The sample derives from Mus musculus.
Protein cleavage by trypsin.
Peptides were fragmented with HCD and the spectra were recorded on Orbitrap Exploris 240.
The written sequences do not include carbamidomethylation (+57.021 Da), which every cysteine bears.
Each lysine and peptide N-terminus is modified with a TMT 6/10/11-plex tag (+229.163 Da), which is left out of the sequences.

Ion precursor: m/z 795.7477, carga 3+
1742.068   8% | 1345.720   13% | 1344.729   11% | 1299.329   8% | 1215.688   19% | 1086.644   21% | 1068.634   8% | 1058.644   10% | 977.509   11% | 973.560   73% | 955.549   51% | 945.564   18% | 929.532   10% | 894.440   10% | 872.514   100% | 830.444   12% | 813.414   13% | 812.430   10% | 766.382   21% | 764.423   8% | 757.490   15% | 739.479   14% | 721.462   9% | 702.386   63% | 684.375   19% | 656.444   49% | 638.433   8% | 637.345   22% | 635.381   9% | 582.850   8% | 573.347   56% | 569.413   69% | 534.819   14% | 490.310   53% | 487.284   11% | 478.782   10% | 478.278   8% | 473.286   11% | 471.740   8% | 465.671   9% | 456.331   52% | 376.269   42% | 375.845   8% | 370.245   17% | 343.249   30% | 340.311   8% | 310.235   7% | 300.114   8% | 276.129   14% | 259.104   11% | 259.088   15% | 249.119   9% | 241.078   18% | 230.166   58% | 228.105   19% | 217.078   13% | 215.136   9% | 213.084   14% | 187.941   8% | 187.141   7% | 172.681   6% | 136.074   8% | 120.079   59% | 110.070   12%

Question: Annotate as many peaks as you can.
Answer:
376.269 y1 +K
490.310 y2 +N
637.345 y3 +M(+15.99)
766.382 y4 +E
894.440 y5 +Q
343.249 b1 +L
456.331 b2 +I
569.413 b3 +L
656.444 b4 +S
757.490 b5 +T
872.514 b6 +D
973.560 b7 +T
1086.644 b8 +L
1215.688 b9 +E
1344.729 b10 +E
473.286 y2-NH3
573.347 y3-CH4SO
702.386 y4-CH4SO
830.444 y5-CH4SO
977.509 y6-CH4SO
638.433 b4-H2O
739.479 b5-H2O
955.549 b7-H2O
1068.634 b8-H2O
945.564 a7
1058.644 a8
187.141 internal TL-CO
215.136 internal TL
217.078 internal TD
241.078 internal EE-H2O
259.088 internal EE
276.129 internal FQ
120.079 immonium F
230.166 tag ion

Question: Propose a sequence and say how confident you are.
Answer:
#1 LILSTDTLEEFQEM(+15.99)NK (prob. 0.99)

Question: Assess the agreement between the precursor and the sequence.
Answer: Theory gives m/z 795.7590; the error is then -14.2 ppm.

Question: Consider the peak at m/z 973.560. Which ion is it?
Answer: Assignment for m/z 973.560: b7, i.e. the first 7 residues (LILSTDT), charge 1+.

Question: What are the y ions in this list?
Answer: y1, y2, y3, y4 and y5.